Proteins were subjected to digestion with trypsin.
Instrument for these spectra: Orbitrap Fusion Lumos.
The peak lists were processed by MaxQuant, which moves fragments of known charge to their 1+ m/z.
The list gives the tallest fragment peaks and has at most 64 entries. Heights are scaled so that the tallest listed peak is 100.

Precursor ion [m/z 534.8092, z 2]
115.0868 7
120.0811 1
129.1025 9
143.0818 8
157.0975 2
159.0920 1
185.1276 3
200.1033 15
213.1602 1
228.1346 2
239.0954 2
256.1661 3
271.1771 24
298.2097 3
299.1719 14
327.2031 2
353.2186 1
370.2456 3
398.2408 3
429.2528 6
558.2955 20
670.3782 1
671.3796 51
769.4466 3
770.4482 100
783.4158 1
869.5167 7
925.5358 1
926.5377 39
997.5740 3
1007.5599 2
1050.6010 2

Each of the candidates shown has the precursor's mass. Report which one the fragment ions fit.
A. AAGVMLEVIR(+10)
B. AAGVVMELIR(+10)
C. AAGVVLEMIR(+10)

AAGVVLEMIR(+10), choice C.

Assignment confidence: 99%
Fragment matches:
115.09	a2
129.10	GV-CO internal
143.08	b2
157.10	GV internal
185.13	y1
200.10	b3
213.16	VL internal
228.13	AGV internal
256.17	GVV internal
271.18	a4
298.21	y2
299.17	b4
327.20	AGVV internal
370.25	a5
398.24	b5
429.25	y3
558.30	y4
671.38	y5
770.45	y6
869.52	y7
926.54	y8
997.57	y9